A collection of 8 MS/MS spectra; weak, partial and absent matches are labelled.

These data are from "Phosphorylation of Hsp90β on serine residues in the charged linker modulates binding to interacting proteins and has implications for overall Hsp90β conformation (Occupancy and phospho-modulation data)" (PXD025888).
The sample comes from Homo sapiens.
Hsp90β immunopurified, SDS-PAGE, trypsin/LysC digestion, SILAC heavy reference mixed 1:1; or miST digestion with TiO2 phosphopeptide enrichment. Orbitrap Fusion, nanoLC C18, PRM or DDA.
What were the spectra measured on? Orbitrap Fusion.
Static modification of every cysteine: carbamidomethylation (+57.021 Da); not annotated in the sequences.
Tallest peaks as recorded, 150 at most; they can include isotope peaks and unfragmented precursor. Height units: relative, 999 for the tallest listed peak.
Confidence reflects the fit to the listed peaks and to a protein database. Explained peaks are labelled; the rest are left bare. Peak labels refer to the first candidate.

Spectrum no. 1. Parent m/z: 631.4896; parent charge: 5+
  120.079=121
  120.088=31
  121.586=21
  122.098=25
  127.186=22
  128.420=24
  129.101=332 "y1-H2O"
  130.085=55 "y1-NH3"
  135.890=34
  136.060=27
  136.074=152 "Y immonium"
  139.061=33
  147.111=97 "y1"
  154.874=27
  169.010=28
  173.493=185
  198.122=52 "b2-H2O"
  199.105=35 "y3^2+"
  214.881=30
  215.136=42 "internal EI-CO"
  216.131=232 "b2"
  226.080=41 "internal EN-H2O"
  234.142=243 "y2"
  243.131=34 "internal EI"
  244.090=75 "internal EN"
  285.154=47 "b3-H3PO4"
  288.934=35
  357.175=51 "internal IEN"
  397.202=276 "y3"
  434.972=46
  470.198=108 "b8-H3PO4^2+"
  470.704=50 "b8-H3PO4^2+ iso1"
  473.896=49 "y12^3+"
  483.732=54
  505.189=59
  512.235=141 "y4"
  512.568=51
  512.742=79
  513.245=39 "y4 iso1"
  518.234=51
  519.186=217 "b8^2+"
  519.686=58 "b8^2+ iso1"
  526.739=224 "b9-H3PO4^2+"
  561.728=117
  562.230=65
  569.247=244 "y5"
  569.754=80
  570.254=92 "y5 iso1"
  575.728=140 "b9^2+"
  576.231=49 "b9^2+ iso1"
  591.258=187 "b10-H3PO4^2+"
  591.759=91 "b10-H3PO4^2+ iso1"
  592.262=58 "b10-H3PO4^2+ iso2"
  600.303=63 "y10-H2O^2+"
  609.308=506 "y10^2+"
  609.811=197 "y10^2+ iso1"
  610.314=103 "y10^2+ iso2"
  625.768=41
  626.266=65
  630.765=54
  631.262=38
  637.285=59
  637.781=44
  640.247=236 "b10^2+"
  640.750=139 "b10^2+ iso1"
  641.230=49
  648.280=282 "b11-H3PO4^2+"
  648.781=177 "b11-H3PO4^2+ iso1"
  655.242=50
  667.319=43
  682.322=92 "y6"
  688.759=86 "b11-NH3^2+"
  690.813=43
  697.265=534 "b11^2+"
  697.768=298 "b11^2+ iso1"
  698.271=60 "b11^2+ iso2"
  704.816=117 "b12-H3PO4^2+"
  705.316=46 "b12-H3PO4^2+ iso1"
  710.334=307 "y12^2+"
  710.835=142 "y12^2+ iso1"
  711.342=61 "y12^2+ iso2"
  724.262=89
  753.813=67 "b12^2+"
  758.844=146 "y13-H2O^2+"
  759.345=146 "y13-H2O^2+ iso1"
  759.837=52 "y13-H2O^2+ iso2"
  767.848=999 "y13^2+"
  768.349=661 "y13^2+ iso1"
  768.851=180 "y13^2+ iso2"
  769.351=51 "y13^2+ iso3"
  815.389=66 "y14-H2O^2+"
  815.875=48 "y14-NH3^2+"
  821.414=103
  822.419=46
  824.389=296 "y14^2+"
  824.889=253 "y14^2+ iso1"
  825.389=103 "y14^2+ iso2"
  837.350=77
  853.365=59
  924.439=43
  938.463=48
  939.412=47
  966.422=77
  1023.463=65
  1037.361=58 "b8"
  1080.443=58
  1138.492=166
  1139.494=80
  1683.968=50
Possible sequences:
#1 SKS(ph)LCHDEIENLLDSDHRELIGDYSK, moderate
#2 S(ph)KSLCHDEIENLLDSDHRELIGDYSK, very low
The peaks do not settle the modification site.
Protein match: M-phase inducer phosphatase 2 (CDC25B, P30305) | Residues: 373-398

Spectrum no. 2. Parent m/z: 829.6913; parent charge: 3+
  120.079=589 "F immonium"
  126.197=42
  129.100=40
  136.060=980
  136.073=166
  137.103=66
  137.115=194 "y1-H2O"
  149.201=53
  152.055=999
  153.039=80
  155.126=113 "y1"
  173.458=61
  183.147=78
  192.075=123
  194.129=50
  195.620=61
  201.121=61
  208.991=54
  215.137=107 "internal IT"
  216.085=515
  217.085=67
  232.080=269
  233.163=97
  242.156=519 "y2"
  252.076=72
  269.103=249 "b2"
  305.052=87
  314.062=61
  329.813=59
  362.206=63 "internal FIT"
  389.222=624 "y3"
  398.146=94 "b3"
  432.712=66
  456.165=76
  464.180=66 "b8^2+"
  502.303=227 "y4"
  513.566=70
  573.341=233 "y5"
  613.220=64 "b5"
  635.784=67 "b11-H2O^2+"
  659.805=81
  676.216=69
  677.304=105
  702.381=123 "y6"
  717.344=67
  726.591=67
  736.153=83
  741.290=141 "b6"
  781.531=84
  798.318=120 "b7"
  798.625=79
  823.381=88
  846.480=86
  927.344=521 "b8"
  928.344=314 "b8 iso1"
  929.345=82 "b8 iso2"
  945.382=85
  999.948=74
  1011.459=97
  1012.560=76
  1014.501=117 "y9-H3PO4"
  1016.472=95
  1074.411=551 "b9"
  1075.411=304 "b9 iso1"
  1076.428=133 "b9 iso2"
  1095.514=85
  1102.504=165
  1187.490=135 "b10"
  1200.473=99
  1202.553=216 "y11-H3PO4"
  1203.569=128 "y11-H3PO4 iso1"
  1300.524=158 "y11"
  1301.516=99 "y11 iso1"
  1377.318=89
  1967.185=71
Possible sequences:
#1 MHETNQGEFITSDS(ph)QEALFSK(+8), moderate
#2 MHETNQGEFITS(ph)DSQEALFSK(+8), very low
The peaks do not settle the modification site.
Protein match: Deubiquitinase MYSM1 (MYSM1, Q5VVJ2) | Residues: 254-274

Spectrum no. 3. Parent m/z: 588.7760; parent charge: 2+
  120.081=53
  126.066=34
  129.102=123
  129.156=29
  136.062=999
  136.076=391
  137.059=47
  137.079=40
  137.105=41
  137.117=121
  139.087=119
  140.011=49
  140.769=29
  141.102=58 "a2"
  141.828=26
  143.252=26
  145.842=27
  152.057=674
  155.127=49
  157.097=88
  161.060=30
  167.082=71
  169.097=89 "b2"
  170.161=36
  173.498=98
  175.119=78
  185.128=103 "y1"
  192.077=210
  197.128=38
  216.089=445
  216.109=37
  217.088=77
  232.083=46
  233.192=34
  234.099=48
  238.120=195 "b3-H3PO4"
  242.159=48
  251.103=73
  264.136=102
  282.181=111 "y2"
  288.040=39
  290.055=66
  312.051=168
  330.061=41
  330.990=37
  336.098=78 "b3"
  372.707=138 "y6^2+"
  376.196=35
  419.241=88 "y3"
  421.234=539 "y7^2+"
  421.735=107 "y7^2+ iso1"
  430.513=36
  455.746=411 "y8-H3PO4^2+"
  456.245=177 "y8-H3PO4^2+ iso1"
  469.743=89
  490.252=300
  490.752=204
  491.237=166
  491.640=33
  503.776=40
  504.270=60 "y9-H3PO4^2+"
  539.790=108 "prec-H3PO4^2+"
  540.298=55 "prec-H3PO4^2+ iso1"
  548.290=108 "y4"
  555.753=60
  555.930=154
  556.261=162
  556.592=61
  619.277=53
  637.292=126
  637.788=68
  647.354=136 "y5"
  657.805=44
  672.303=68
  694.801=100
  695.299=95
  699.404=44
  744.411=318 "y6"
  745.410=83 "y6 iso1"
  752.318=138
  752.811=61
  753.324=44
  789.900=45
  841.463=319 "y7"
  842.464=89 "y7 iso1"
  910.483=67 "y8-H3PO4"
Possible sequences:
#1 APS(ph)PPVEHPR(+10), very high
Intensity explained: 33% | Backbone bonds with an ion: 8 of 9 | Protein match: Proline and serine-rich protein 2 (PROSER2, Q86WR7) | Residues: 177-186

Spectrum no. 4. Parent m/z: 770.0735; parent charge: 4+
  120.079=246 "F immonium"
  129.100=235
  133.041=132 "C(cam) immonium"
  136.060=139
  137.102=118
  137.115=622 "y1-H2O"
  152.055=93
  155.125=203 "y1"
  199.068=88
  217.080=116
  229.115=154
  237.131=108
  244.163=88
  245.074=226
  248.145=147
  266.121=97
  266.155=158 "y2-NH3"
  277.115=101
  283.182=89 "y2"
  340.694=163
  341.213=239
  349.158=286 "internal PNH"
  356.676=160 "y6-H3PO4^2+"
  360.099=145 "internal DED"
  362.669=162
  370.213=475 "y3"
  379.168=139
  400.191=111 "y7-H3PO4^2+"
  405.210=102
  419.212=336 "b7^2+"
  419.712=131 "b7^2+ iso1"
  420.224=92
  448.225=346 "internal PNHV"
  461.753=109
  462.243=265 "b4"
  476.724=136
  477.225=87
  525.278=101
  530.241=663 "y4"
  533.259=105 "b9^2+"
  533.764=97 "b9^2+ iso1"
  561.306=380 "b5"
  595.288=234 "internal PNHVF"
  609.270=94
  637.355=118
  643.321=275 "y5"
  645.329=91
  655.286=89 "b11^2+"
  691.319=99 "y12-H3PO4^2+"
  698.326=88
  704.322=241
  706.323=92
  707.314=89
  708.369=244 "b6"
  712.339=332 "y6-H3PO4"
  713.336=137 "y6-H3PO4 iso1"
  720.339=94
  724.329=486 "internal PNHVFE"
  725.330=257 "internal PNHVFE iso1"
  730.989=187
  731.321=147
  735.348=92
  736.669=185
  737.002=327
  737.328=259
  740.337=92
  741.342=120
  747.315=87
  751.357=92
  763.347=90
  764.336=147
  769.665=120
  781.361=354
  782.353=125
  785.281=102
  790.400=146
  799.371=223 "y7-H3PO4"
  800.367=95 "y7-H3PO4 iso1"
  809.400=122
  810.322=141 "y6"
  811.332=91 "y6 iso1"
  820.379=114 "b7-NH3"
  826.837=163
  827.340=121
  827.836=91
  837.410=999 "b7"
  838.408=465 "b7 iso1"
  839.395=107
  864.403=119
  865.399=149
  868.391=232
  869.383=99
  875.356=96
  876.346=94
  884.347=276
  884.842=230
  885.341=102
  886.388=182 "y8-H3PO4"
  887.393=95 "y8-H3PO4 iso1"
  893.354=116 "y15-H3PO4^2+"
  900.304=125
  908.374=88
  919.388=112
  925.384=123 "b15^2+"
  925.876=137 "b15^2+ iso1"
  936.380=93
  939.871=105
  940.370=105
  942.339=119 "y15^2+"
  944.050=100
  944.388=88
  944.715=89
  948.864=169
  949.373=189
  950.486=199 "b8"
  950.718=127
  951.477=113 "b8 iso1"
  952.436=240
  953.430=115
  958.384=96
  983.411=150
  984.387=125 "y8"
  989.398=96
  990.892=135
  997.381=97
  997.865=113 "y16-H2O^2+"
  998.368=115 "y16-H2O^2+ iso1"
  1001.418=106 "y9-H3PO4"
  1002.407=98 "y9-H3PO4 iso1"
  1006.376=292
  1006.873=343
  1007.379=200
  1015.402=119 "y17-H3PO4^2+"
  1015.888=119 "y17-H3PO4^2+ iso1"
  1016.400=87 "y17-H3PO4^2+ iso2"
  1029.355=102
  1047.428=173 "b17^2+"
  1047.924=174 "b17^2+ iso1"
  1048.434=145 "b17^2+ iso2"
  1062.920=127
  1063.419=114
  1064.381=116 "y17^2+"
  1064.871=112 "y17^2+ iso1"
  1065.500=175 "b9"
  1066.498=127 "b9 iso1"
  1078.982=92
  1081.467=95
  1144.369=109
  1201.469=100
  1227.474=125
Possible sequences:
#1 IPNHVFEIDEDCEK(+8)DEDSSS(ph)LCSQK(+8), very high
Intensity explained: 49% | Backbone bonds with an ion: 16 of 24 | Protein match: Dedicator of cytokinesis protein 11 (DOCK11, Q5JSL3) | Residues: 139-163

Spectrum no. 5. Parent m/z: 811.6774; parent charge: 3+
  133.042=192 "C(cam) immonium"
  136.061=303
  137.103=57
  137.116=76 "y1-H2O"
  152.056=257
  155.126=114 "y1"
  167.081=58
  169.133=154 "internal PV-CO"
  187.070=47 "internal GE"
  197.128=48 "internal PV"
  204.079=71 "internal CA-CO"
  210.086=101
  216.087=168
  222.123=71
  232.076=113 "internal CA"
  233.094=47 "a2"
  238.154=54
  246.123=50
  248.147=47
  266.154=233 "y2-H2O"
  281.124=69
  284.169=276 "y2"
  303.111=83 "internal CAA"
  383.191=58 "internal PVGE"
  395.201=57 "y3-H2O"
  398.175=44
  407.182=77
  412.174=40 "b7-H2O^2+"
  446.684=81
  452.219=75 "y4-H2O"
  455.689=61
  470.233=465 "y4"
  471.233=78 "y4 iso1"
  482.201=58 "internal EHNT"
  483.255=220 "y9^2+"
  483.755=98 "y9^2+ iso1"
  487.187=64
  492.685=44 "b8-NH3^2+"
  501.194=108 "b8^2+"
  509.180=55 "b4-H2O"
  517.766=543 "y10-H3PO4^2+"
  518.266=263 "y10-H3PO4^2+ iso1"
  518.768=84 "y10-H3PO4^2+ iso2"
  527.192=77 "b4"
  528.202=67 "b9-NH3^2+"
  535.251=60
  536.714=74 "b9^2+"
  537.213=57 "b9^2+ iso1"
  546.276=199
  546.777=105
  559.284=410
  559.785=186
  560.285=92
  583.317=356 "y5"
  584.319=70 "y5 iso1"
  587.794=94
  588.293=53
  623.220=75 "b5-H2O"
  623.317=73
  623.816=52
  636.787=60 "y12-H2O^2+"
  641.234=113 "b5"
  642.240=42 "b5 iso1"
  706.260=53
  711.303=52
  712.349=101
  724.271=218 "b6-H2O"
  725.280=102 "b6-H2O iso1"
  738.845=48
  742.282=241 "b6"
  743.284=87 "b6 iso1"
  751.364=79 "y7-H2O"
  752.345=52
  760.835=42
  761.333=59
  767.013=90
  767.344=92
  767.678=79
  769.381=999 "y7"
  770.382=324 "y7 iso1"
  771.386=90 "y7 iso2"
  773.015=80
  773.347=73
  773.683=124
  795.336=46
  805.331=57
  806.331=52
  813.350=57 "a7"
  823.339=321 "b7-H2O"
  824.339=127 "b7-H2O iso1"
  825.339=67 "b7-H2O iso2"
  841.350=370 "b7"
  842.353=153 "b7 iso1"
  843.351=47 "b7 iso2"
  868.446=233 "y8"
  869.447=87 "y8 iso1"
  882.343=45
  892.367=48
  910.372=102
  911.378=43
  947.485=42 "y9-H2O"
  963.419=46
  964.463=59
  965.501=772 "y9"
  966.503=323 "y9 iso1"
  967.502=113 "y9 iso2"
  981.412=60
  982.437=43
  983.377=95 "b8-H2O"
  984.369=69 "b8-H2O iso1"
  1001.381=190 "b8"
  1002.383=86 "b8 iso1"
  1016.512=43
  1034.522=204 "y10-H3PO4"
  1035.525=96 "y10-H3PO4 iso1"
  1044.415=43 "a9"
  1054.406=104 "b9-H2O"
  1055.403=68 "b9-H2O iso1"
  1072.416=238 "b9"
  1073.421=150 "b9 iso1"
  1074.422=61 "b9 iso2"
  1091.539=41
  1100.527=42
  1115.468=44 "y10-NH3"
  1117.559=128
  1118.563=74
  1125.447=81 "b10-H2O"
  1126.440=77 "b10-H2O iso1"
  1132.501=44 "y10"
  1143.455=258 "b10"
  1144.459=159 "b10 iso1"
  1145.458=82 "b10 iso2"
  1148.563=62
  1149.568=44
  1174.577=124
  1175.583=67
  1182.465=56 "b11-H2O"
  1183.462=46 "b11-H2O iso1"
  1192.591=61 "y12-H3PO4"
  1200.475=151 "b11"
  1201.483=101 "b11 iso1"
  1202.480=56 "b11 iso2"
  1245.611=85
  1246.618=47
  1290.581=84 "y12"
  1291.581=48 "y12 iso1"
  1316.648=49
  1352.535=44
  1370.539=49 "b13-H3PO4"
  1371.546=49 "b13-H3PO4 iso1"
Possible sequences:
#1 EMEHNTVCAAGTS(ph)PVGEIGEEK(+8), very high
Intensity explained: 70% | Backbone bonds with an ion: 16 of 21 | Protein match: Protein SON (SON, P18583) | Residues: 1544-1565

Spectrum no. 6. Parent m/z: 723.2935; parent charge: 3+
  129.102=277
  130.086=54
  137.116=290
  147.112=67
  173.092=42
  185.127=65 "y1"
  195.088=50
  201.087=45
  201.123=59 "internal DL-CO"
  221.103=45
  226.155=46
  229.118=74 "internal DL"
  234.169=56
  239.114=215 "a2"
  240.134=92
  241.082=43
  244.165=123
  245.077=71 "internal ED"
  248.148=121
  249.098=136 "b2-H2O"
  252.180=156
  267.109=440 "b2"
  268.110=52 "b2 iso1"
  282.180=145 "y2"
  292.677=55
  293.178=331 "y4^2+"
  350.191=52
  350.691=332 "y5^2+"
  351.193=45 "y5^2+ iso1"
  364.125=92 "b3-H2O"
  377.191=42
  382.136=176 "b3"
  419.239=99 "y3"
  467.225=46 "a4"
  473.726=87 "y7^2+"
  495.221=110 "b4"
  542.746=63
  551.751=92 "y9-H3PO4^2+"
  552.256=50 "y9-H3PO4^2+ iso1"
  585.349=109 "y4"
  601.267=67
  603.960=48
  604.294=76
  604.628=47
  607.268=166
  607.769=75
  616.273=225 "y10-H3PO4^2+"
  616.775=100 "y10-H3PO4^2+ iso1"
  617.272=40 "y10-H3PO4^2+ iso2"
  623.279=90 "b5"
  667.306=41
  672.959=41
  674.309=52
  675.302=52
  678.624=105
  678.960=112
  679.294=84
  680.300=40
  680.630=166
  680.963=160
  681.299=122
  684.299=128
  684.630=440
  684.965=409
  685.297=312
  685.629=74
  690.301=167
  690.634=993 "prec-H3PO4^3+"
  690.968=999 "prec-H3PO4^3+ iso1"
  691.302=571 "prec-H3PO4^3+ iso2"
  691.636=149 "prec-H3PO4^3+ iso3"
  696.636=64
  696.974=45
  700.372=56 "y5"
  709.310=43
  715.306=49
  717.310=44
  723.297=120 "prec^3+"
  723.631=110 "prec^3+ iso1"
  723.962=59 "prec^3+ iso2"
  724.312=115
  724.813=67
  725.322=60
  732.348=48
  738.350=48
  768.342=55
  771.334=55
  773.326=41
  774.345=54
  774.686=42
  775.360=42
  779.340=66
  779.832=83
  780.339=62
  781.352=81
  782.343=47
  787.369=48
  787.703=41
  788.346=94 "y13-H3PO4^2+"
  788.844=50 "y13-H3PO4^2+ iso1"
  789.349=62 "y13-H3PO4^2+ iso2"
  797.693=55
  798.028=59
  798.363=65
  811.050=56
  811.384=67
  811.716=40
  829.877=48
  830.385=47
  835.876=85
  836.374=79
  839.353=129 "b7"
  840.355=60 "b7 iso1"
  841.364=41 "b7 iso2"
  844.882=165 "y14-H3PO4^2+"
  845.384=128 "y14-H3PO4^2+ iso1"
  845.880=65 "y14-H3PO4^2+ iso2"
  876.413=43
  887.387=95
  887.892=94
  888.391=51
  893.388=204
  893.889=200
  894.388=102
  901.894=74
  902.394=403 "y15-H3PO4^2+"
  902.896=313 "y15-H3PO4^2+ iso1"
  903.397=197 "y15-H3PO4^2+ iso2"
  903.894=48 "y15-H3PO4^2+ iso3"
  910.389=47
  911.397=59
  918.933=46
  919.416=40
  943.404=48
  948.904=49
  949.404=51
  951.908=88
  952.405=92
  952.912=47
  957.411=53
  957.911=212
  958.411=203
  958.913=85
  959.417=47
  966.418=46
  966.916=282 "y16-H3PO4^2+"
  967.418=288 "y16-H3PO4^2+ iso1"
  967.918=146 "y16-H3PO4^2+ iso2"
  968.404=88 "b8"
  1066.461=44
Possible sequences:
#1 HEDLQTDES(ph)SMDDR(+10)HPR(+10), low
#2 HEDLQTDESS(ph)MDDR(+10)HPR(+10), low
The peaks do not settle the modification site.
Protein match: Ran-binding protein 10 (RANBP10, Q6VN20) | Residues: 481-497

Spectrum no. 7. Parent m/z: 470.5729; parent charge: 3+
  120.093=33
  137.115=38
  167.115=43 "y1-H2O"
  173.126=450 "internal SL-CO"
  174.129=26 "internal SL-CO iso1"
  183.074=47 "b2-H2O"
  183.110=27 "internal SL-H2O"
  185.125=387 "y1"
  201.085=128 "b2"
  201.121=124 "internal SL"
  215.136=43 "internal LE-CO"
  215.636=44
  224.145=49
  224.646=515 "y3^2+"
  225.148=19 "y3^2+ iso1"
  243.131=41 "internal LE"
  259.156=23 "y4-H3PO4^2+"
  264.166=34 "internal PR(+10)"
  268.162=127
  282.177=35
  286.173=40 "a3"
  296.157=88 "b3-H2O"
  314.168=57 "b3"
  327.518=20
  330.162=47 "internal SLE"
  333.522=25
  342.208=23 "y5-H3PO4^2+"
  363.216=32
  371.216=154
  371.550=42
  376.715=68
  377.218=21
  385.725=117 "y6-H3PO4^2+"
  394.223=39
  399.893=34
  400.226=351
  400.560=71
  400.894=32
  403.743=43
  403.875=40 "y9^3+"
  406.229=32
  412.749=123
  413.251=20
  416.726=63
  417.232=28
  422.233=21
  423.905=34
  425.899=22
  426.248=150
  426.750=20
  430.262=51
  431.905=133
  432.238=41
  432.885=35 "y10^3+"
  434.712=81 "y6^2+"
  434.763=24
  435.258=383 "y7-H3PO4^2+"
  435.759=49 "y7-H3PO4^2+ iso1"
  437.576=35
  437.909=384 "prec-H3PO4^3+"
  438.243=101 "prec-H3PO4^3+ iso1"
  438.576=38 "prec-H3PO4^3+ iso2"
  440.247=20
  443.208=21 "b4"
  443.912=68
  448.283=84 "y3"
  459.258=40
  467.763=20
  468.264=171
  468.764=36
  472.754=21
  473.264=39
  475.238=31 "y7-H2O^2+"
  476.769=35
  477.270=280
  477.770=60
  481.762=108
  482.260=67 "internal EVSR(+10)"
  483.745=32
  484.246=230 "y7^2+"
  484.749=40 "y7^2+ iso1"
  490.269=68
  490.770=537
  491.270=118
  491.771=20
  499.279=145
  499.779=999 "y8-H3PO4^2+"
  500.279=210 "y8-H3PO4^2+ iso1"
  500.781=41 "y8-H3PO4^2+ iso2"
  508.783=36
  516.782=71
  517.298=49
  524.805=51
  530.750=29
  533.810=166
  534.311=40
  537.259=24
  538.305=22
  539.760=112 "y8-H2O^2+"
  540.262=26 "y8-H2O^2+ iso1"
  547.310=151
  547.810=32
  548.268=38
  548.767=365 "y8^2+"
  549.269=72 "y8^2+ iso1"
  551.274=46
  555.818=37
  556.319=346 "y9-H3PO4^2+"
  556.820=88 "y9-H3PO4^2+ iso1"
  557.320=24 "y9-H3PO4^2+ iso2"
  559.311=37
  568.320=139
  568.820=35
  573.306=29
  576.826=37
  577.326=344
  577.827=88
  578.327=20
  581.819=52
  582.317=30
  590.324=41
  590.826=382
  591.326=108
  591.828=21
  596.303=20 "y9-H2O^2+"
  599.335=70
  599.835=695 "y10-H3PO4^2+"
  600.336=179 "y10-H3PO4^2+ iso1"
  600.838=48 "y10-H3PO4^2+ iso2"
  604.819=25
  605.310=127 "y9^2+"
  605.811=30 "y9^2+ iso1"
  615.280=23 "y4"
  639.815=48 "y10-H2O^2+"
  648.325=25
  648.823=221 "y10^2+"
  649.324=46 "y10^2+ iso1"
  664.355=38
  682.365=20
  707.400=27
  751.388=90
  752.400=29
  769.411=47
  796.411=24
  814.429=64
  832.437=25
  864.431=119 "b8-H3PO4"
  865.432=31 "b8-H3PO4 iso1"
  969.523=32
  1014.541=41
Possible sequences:
#1 (ac)-ASLEVSR(+10)S(ph)PR(+10)R(+10), high
Intensity explained: 54% | Backbone bonds with an ion: 8 of 10 | Protein match: Dolichol-phosphate mannosyltransferase subunit 1 (DPM1, O60762) | Residues: 2-12

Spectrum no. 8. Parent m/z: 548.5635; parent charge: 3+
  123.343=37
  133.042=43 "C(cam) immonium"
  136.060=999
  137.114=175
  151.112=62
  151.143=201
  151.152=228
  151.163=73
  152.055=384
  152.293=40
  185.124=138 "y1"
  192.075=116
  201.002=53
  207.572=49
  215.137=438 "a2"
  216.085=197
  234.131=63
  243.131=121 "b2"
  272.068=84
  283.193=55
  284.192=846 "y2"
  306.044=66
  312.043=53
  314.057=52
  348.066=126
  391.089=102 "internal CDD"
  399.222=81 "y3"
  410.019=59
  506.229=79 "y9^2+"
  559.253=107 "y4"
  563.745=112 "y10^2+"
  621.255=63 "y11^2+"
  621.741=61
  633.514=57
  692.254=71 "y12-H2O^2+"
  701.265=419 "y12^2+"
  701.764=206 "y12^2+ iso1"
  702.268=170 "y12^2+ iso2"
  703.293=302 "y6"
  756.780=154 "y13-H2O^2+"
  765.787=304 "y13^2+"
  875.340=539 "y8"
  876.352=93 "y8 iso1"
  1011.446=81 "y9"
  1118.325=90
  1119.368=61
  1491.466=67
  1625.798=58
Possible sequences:
#1 IECDDK(+8)GDGSCDVR(+10), very high
Intensity explained: 56% | Backbone bonds with an ion: 11 of 13